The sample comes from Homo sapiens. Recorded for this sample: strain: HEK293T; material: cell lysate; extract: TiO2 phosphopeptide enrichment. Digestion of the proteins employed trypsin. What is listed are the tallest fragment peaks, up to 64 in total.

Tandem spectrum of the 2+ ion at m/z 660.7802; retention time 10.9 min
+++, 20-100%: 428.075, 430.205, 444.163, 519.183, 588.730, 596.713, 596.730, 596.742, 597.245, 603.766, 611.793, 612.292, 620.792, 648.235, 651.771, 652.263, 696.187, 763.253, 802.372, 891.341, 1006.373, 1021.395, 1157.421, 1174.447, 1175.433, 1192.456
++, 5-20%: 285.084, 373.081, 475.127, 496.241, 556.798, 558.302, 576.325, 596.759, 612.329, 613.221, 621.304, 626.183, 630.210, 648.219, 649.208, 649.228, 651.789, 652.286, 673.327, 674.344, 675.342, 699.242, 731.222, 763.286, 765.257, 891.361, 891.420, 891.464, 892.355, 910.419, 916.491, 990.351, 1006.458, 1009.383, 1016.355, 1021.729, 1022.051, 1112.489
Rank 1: KWDKDEY[Phospho]EK
P(correct): 99%
Mods: phosphorylation on Y7
Calculated monoisotopic mass: 1319.5435 Da
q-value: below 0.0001
Source protein: Zinc finger matrin-type protein 2 (ZMAT2, Q96NC0)
Precursor neutral mass: 1319.546 Da
Assigned peaks:
mz,ion
519.183,y3
648.235,y4
763.253,y5
891.341,y6
1006.373,y7
1192.456,y8
596.730,y8^2+
430.205,b3
558.302,b4
673.327,b5
802.372,b6
1174.447,b8
630.210,y4-18
1175.433,y8-17
1157.421,b8-17
611.793,parent-98^2+
651.771,parent-18^2+
652.263,parent-17^2+
373.081,internal-EY[Phospho]
612.292,parent-98^2+ isotope